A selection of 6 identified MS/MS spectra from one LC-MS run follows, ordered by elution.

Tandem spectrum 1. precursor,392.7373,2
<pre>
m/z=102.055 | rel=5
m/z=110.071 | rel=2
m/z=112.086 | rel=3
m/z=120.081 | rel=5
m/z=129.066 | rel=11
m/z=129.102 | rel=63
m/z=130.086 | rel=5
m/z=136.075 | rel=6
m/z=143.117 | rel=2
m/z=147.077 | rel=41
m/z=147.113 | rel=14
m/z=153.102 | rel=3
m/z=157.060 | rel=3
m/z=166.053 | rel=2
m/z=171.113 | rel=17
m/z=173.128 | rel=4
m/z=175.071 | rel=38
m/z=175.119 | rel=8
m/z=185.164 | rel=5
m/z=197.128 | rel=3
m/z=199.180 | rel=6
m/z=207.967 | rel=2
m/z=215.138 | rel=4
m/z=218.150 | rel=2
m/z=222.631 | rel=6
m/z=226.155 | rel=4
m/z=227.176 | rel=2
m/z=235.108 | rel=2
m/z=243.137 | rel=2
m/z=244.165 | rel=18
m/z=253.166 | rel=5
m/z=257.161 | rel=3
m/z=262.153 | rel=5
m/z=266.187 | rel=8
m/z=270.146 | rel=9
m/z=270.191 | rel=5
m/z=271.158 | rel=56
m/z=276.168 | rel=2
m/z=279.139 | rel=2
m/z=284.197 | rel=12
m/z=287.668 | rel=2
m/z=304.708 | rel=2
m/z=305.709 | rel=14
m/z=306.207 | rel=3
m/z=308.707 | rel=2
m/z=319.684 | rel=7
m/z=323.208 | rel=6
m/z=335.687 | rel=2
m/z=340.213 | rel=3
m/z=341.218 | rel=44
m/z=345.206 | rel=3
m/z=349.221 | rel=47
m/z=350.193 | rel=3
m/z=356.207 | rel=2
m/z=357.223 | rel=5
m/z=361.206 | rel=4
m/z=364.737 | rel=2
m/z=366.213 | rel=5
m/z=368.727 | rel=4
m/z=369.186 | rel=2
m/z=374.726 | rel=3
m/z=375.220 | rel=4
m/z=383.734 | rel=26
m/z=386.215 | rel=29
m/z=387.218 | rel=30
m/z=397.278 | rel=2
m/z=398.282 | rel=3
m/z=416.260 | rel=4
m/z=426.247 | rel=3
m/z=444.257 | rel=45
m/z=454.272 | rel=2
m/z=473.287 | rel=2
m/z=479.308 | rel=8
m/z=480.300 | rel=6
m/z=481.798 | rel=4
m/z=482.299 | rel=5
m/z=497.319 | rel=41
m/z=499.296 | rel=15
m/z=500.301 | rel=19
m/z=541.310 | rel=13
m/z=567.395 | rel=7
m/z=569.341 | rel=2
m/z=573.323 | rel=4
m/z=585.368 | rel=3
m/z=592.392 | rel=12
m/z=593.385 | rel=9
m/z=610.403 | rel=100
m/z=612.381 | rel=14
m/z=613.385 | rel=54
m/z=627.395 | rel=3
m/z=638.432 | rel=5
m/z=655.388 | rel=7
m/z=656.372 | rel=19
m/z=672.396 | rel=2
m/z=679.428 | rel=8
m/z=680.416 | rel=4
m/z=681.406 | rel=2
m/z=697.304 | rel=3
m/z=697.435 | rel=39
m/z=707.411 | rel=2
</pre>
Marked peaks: 147.113 [y(1) +K], 244.165 [y(2) +P], 341.218 [y(3) +P], 497.319 [y(4) +R], 610.403 [y(5) +L], 697.435 [y(6) +S], 349.221 [y(6)++], 175.071 [b(2) +SS], 444.257 [b(4) +LR], 222.631 [b(4)++], 541.310 [b(5) +P], 271.158 [b(5)++], 319.684 [b(6)++ +P], 129.102 [y(1)-H2O], 130.086 [y(1)-NH3], 226.155 [y(2)-H2O], 323.208 [y(3)-H2O], 479.308 [y(4)-H2O], 679.428 [y(6)-H2O], 340.213 [y(6)-H2O++], 157.060 [b(2)-H2O], 270.146 [b(3)-H2O], 426.247 [b(4)-H2O], 262.153 [b(5)-H2O++], 147.077 [a(2)], 416.260 [a(4)], 383.734 [parent-H2O++], 270.191 [LR internal], 357.223 [SLR internal], 112.086 [imm(R-NH3)]
Proposed peptide: SSLRPPK
Probability correct: 0.99
Close rivals: none found

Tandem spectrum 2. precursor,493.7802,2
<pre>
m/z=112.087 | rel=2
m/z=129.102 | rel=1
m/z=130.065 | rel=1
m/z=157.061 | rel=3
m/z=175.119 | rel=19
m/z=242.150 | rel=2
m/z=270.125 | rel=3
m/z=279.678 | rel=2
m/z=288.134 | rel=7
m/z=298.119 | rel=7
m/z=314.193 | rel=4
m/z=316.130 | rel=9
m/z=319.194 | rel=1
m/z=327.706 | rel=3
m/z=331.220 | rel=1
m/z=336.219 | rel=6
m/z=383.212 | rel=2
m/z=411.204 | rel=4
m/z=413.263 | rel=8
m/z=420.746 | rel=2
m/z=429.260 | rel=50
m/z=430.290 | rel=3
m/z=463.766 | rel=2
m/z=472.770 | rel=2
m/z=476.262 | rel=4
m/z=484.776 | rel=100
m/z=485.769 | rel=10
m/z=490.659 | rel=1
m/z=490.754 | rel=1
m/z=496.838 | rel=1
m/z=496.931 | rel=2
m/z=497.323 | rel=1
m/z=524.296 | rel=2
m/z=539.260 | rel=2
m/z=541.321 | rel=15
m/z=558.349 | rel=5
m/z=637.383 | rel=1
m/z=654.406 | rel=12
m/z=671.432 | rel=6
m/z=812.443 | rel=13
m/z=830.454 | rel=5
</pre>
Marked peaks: 175.119 [y(1) +R], 331.220 [y(2) +R], 430.290 [y(3) +V], 558.349 [y(4) +Q], 279.678 [y(4)++], 671.432 [y(5) +L], 336.219 [y(5)++], 429.260 [y(6)++ +W], 316.130 [b(2) +EW], 812.443 [b(6)], 314.193 [y(2)-NH3], 413.263 [y(3)-NH3], 541.321 [y(4)-NH3], 654.406 [y(5)-NH3], 327.706 [y(5)-NH3++], 420.746 [y(6)-NH3++], 298.119 [b(2)-H2O], 411.204 [b(3)-H2O], 539.260 [b(4)-H2O], 288.134 [a(2)], 484.776 [parent-H2O++], 242.150 [LQ internal], 497.323 [LQVR internal], 112.087 [imm(R-NH3)]
Proposed peptide: EWLQVRR
Probability correct: 0.99
Close rivals: none found

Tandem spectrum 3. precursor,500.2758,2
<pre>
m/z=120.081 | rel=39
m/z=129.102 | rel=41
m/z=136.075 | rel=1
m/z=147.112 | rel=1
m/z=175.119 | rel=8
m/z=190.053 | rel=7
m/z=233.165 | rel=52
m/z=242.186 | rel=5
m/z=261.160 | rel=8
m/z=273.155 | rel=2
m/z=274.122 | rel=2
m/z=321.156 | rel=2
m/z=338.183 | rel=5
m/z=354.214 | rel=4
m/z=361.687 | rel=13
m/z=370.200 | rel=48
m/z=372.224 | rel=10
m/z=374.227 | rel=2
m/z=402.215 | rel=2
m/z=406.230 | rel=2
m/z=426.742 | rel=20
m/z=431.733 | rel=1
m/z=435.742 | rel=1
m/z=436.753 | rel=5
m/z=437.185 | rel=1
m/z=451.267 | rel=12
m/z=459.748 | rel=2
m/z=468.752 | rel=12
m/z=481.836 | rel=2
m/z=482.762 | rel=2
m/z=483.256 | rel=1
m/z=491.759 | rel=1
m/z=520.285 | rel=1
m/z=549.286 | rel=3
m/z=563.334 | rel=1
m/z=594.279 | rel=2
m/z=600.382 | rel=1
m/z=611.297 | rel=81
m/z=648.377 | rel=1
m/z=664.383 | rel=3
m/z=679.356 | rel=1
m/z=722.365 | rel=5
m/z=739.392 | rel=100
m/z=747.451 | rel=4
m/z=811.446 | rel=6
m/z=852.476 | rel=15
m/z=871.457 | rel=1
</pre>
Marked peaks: 175.119 [y(1) +R], 338.183 [y(2) +Y], 451.267 [y(3) +L], 611.297 [y(4) +C[+57.0215]], 739.392 [y(5) +K], 370.200 [y(5)++], 852.476 [y(6) +L], 426.742 [y(6)++], 261.160 [b(2) +FL], 549.286 [b(4) +KC[+57.0215]], 321.156 [y(2)-NH3], 722.365 [y(5)-NH3], 361.687 [y(5)-NH3++], 372.224 [b(3)-NH3], 233.165 [a(2)], 491.759 [parent-NH3++], 242.186 [LK internal], 274.122 [C[+57.0215]L internal], 402.215 [LKC[+57.0215] internal], 437.185 [C[+57.0215]LY internal], 120.081 [imm(F)], 136.075 [imm(Y)]
Proposed peptide: FLKC[+57.0215]LYR
Probability correct: 0.99
Close rivals: none found

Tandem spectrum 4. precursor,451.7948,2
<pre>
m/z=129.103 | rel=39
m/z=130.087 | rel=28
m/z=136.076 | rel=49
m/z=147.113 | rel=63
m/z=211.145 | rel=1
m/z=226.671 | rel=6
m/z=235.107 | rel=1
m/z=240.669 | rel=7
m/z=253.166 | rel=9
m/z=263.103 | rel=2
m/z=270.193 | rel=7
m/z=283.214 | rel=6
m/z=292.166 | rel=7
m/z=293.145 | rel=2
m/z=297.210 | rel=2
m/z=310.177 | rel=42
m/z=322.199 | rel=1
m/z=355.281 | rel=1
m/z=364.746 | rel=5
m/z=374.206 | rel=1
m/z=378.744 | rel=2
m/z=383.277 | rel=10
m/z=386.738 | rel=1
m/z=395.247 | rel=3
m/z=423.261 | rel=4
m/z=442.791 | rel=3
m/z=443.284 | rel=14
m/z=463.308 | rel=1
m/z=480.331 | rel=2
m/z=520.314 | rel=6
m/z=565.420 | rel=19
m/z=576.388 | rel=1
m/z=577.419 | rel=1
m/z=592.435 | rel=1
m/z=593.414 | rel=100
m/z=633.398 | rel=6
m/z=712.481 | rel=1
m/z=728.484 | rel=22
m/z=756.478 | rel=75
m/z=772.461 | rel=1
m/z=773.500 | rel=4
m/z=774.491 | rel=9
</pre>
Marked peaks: 147.113 [y(1) +K], 310.177 [y(2) +Y], 423.261 [y(3) +L], 520.314 [y(4) +P], 633.398 [y(5) +L], 270.193 [b(2) +LR], 383.277 [b(3) +L], 480.331 [b(4) +P], 240.669 [b(4)++], 593.414 [b(5) +L], 297.210 [b(5)++], 756.478 [b(6) +Y], 378.744 [b(6)++], 129.103 [y(1)-H2O], 130.087 [y(1)-NH3], 292.166 [y(2)-H2O], 386.738 [y(6)-NH3++], 253.166 [b(2)-NH3], 463.308 [b(4)-NH3], 576.388 [b(5)-NH3], 355.281 [a(3)], 565.420 [a(5)], 728.484 [a(6)], 442.791 [parent-H2O++], 443.284 [parent-NH3++], 211.145 [LP internal], 374.206 [PLY internal], 136.076 [imm(Y)]
Proposed peptide: LRLPLYK
Probability correct: 0.99
Close rivals: none found

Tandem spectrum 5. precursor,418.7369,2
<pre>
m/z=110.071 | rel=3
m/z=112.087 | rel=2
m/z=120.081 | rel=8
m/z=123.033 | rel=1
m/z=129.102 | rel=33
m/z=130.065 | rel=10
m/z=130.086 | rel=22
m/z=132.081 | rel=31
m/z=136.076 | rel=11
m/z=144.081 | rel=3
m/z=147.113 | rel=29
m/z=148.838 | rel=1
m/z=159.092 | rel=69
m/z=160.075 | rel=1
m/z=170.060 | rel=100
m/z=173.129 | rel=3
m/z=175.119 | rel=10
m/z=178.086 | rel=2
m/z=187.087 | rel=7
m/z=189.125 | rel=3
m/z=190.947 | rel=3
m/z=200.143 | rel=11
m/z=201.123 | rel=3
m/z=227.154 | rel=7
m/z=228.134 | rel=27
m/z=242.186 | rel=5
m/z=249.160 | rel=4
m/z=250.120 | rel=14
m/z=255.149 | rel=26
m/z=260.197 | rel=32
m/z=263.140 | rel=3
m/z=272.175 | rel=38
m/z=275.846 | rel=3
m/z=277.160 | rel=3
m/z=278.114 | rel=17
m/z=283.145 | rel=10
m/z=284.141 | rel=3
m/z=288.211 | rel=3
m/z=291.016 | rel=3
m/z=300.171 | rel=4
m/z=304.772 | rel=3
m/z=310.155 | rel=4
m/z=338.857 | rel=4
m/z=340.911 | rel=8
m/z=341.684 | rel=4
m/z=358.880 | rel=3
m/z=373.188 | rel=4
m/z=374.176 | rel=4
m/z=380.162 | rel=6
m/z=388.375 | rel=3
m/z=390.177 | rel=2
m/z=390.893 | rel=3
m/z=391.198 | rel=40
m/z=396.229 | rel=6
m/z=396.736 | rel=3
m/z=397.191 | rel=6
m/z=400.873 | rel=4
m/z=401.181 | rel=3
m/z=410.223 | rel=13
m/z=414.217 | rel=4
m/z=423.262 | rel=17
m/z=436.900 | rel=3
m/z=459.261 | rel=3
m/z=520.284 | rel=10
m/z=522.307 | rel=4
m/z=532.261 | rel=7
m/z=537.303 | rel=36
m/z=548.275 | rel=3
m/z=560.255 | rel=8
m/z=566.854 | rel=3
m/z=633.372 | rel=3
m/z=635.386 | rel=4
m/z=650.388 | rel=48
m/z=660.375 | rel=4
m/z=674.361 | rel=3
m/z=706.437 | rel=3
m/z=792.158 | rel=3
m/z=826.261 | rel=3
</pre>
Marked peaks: 147.113 [y(1) +K], 260.197 [y(2) +L], 423.262 [y(3) +Y], 537.303 [y(4) +N], 650.388 [y(5) +I], 300.171 [b(2) +WI], 414.217 [b(3) +N], 129.102 [y(1)-H2O], 130.086 [y(1)-NH3], 242.186 [y(2)-H2O], 397.191 [b(3)-NH3], 560.255 [b(4)-NH3], 272.175 [a(2)], 410.223 [parent-NH3++], 228.134 [IN internal], 250.120 [NY-CO internal], 278.114 [NY internal], 391.198 [INY internal], 136.076 [imm(Y)], 159.092 [imm(W)]
Proposed peptide: WINYLK
Probability correct: 0.99
Close rivals: none found

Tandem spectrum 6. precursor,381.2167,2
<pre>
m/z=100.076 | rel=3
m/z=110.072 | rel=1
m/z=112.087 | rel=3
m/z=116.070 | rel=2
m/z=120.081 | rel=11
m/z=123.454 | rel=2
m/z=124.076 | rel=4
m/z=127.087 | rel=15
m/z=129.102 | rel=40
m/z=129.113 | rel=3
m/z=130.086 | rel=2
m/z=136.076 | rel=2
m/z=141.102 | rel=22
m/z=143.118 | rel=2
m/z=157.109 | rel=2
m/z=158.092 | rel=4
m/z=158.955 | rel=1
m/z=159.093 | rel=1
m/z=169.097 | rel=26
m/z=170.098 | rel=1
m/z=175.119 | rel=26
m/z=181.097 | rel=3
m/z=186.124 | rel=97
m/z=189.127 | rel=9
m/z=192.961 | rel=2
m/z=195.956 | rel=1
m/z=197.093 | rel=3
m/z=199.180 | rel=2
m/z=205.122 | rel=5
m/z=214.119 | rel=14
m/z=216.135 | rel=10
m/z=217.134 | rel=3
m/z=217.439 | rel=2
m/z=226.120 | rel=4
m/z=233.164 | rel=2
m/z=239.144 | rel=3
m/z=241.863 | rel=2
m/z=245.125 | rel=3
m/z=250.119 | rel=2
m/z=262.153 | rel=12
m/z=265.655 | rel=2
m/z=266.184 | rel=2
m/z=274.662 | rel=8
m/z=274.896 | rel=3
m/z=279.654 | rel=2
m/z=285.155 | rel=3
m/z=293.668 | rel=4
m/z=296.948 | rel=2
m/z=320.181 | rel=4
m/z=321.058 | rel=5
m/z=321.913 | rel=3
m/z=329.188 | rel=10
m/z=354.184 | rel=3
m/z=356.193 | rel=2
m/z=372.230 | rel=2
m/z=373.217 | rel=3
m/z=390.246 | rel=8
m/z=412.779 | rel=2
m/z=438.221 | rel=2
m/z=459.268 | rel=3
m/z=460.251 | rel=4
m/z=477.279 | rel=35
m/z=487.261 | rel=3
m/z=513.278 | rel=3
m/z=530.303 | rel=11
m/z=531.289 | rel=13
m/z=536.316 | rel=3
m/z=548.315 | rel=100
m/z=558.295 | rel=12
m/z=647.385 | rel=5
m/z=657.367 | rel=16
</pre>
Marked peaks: 175.119 [y(1) +R], 262.153 [y(2) +S], 390.246 [y(3) +K], 477.279 [y(4) +S], 239.144 [y(4)++], 548.315 [y(5) +A], 274.662 [y(5)++], 647.385 [y(6) +V], 214.119 [b(2) +NV], 285.155 [b(3) +A], 157.109 [y(1)-H2O], 158.092 [y(1)-NH3], 245.125 [y(2)-NH3], 373.217 [y(3)-NH3], 459.268 [y(4)-H2O], 460.251 [y(4)-NH3], 530.303 [y(5)-H2O], 531.289 [y(5)-NH3], 265.655 [y(5)-H2O++], 197.093 [b(2)-NH3], 186.124 [a(2)], 216.135 [SK internal], 112.087 [imm(R-NH3)], 129.113 [imm(R)]
Proposed peptide: NVASKSR
Probability correct: 0.99
Close rivals: none found

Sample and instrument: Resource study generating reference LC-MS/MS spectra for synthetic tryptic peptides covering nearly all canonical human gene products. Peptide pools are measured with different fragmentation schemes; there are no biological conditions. Conditions of this sample: run type: standard. Fragmentation used: HCD. The peptides are synthetic standards.